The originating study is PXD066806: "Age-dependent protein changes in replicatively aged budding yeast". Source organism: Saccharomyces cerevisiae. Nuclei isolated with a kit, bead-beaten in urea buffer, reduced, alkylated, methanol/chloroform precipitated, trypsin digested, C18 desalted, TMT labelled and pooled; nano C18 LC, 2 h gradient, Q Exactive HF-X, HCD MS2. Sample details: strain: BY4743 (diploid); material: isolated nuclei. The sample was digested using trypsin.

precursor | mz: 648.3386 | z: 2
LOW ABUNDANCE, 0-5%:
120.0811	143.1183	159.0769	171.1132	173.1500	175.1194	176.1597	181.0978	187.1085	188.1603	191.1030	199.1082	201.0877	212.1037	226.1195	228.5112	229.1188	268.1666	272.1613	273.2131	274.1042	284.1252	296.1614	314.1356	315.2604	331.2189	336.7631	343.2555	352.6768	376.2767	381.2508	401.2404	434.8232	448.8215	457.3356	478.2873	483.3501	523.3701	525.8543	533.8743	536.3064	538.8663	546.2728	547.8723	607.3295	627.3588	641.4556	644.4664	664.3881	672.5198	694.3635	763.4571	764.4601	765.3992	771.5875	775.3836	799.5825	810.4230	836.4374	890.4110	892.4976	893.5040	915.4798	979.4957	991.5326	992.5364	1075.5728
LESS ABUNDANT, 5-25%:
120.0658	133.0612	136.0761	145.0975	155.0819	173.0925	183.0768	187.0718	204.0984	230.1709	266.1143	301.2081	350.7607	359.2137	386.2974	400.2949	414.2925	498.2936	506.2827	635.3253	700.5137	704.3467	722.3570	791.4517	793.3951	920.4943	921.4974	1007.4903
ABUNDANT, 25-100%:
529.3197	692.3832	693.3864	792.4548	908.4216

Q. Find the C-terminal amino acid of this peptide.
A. N (asparagine).

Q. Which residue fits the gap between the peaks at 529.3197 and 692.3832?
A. Subtraction gives 163.0635, which matches the residue mass of tyrosine (Y) (163.0633).

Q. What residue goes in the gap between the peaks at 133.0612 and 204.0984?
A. Difference 71.0372, in line with alanine (A) (residue mass 71.0371).

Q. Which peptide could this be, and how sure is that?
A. {"[+229.1629]-AIDYVEATAN": "99%"}

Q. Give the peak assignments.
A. 692.3832: b4; 529.3197: b3; 133.0612: y1; 230.1709: whole tag; 791.4517: b5; 136.0761: imm. Y; 386.2974: a2; 187.0718: y2-NH3; 301.2081: b1; 920.4943: b6; 204.0984: y2; 414.2925: b2; 664.3881: a4; 273.2131: a1; 763.4571: a5; 892.4976: a6; 991.5326: b7

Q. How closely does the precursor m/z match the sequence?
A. The computed m/z is 648.3377; the error is therefore +1.4 ppm.

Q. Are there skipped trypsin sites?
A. Missed cleavages: none.

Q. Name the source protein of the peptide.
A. ATP-dependent 6-phosphofructokinase subunit beta (PFK2, P16862), residues 370 to 379.

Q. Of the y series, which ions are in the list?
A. y1 and y2.